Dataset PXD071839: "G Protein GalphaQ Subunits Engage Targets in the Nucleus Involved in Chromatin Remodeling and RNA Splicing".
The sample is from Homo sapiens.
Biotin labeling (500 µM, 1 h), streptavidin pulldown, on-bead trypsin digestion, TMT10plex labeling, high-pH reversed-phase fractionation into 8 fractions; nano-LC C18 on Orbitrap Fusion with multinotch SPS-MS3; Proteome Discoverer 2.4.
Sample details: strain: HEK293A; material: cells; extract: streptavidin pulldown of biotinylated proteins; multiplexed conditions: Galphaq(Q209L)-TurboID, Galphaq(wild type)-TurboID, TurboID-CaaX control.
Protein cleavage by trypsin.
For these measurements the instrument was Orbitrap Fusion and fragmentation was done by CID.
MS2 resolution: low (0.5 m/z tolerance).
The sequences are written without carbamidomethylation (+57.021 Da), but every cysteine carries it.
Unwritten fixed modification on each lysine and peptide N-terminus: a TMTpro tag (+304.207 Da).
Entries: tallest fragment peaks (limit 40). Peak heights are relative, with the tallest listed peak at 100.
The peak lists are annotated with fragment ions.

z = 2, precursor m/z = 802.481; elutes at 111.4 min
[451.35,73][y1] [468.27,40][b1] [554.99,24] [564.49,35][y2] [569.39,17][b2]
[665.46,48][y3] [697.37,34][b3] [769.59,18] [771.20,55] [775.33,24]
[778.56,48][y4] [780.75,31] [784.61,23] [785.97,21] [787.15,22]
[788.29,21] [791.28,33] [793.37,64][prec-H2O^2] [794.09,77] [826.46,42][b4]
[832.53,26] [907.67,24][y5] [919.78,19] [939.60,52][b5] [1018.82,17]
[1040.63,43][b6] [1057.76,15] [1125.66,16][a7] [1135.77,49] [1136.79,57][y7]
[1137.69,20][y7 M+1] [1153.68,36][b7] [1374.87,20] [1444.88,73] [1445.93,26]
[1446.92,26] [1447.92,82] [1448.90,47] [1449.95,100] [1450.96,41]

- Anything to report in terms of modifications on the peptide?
  No, there is none to report.

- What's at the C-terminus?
  The residue is lysine (K).

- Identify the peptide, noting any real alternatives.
  YTQELTLK - 0.99

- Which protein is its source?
  Integrin alpha-6 (ITGA6, P23229), residues 587 to 594.

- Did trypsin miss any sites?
  Zero missed sites.